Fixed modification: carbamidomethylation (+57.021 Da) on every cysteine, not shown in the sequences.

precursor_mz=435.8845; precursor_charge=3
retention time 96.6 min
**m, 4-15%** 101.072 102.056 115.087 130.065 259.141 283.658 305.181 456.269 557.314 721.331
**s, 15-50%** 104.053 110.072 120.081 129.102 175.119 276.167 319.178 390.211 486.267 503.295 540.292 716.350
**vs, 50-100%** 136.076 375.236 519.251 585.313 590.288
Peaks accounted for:
y1	175.119
y2	276.167
y3	390.211
y4	519.251
y5	590.288
y6	721.331
b3	456.269
b4	585.313
b5	716.350
y2-NH3	259.141
imm E	102.056
imm M	104.053
Assignment: RLWEMAENTR (confidence 99%)
PTMs: none | Molecular formula: C55H88N18O17S | Theoretical neutral mass: 1304.6296 Da | Backbone bonds with an ion: 7 of 9 | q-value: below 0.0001 | Organism: Pseudomonas putida

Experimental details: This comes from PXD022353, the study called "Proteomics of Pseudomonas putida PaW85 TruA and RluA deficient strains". Origin (species): Pseudomonas putida KT2440. Experimental condition: strain: PaW85 (KT2440 isogenic); material: whole cells; genotype: rluA deletion; medium: M9 glucose + casamino acids; time: mid-log phase. Proteins were cut into peptides with trypsin. MS instrument: LTQ Orbitrap XL.